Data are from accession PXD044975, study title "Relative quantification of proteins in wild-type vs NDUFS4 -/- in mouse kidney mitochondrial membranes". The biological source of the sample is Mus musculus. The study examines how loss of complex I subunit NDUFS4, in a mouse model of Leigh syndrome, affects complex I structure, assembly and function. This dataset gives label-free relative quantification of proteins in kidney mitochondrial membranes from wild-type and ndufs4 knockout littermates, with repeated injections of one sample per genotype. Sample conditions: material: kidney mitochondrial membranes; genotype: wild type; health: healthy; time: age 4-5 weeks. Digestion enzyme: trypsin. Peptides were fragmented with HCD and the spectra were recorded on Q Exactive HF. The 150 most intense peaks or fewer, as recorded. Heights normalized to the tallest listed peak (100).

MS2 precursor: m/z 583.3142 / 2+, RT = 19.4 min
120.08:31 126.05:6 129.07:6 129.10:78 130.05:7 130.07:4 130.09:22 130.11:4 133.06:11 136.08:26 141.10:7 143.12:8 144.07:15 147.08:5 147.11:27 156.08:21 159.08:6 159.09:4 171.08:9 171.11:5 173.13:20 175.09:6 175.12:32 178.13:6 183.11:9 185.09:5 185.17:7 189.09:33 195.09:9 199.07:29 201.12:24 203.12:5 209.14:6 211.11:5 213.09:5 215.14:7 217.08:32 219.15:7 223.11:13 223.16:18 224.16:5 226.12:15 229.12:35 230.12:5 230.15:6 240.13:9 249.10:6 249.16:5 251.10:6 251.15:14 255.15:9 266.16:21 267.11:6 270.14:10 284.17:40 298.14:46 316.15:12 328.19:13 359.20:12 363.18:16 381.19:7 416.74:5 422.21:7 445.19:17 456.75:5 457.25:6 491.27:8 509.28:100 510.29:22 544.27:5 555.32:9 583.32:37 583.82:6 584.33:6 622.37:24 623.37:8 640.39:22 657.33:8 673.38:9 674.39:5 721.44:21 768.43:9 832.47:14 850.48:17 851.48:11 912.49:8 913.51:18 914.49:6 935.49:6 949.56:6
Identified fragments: [(147.11, "y1"), (284.17, "y2"), (509.28, "y4"), (622.37, "y5"), (721.44, "y6"), (850.48, "y7"), (949.56, "y8"), (217.08, "b2"), (316.15, "b3"), (445.19, "b4"), (544.27, "b5"), (657.33, "b6"), (129.10, "y1-H2O"), (130.09, "y1-NH3"), (266.16, "y2-H2O"), (491.27, "y4-H2O"), (832.47, "y7-H2O"), (416.74, "y7-H2O++"), (199.07, "b2-H2O"), (298.14, "b3-H2O"), (189.09, "a2"), (328.19, "int VEV"), (363.18, "int PQH"), (510.29, "y4 isotope"), (851.48, "y7 isotope")]
Proposed peptide: DTVEVLPQHK
Probability correct: 99%
Other possibilities: none close
PTMs: none
Elemental formula: C51H84N14O17
Precursor mass error: -0.0 ppm
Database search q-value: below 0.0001
Species: Mus musculus
Measured neutral mass: 1164.614 Da
Specificity: one end was not made by the enzyme
Order not shown by the fragments: D1-T2, P7-Q8